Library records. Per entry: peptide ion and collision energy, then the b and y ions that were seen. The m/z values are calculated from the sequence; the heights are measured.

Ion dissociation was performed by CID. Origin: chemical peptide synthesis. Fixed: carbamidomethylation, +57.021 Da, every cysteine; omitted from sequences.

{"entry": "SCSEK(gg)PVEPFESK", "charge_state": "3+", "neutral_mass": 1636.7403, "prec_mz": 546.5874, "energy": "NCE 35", "data": [[234.145, 80, "y2"], [248.070, 130, "b2"], [304.158, 210, "y5(2+)"], [335.102, 30, "b3"], [353.645, 70, "b5(2+)"], [363.187, 20, "y3"], [368.679, 20, "y6(2+)"], [402.171, 30, "b6(2+)"], [418.213, 60, "y7(2+)"], [451.705, 120, "b7(2+)"], [464.145, 50, "b4"], [466.740, 370, "y8(2+)"], [510.256, 210, "y4"], [516.227, 230, "b8(2+)"], [587.809, 130, "y9(2+)"], [607.309, 539, "y5"], [638.287, 10, "b10(2+)"], [652.330, 60, "y10(2+)"], [695.846, 999, "y11(2+)"], [702.809, 50, "b11(2+)"], [706.282, 210, "b5"], [736.351, 230, "y6"], [746.325, 10, "b12(2+)"], [775.861, 20, "y12(2+)"], [835.420, 50, "y7"], [902.404, 40, "b7"], [932.472, 120, "y8"], [1031.446, 60, "b8"]]}

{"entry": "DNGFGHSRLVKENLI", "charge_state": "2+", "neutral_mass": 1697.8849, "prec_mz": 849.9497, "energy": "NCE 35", "data": [[359.229, 10, "y3"], [488.271, 20, "y4"], [492.736, 20, "b9(2+)"], [542.270, 30, "b10(2+)"], [604.859, 50, "y10(2+)"], [606.318, 80, "b11(2+)"], [616.366, 200, "y5"], [628.247, 40, "b6"], [633.370, 60, "y11(2+)"], [670.839, 140, "b12(2+)"], [706.904, 50, "y12(2+)"], [715.279, 60, "b7"], [727.860, 260, "b13(2+)"], [735.415, 160, "y13(2+)"], [784.402, 999, "b14(2+)"], [792.436, 839, "y14(2+)"], [828.519, 110, "y7"], [871.381, 50, "b8"], [984.465, 120, "b9"], [1071.652, 90, "y9"], [1083.533, 460, "b10"], [1208.711, 30, "y10"], [1211.628, 180, "b11"], [1265.732, 20, "y11"], [1340.671, 30, "b12"]]}

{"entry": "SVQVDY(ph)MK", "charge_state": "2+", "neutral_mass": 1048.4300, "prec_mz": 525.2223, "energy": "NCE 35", "data": [[187.108, 140, "b2"], [278.153, 50, "y2"], [315.166, 240, "b3"], [414.235, 120, "b4"], [432.172, 999, "y6(2+)"], [481.706, 30, "y7(2+)"], [521.183, 20, "y3"], [636.210, 320, "y4"], [735.278, 509, "y5"], [772.291, 70, "b6"], [863.337, 310, "y6"], [903.332, 20, "b7"]]}